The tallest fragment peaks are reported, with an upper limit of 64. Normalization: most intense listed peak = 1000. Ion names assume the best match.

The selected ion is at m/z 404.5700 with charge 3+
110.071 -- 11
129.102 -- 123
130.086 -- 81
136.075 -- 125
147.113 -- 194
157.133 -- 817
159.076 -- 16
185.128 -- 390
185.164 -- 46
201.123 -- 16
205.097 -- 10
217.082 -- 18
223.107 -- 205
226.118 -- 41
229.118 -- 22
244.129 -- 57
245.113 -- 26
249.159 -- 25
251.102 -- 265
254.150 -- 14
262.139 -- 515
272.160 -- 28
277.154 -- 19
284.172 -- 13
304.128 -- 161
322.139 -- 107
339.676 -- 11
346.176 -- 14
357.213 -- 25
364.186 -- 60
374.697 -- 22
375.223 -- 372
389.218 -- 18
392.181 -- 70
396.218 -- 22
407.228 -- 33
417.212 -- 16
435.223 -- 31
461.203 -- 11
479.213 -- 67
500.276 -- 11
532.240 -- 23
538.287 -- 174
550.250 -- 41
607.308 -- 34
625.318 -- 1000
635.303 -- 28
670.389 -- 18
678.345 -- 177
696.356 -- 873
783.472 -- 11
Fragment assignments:
- y1 +K, 147.113
- y2 +H, 284.172
- y5 +TK(+58.01)V, 670.389
- y6 +L, 783.472
- y8++ +TD, 500.276
- y1-H2O, 129.102
- y1-NH3, 130.086
- a2, 185.164
- imm. H, 110.071
Top candidate: LVTDLTK(+58.01)VHK
Est. probability: 0.40
Precursor neutral mass: 1210.688 Da

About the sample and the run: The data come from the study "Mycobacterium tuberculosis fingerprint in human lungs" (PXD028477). Organisms in this study: Homo sapiens and Mycobacterium tuberculosis H37Rv. Proof-of-concept study testing whether pulmonary tuberculosis can be diagnosed from exhaled breath condensate (EBC) by detecting Mycobacterium tuberculosis lipids, lipoarabinomannan and proteins. Label-free proteomics compared individual EBCs from smear-positive adult TB patients and culture- or smear-positive children with healthy adults, healthy children and adults with bacterial pneumonia, and followed some children during anti-TB treatment. The sample: material: exhaled breath condensate; extract: total protein, trypsin digest. Enzymatic digestion was performed using trypsin. Spectrometer: Q Exactive HF-X.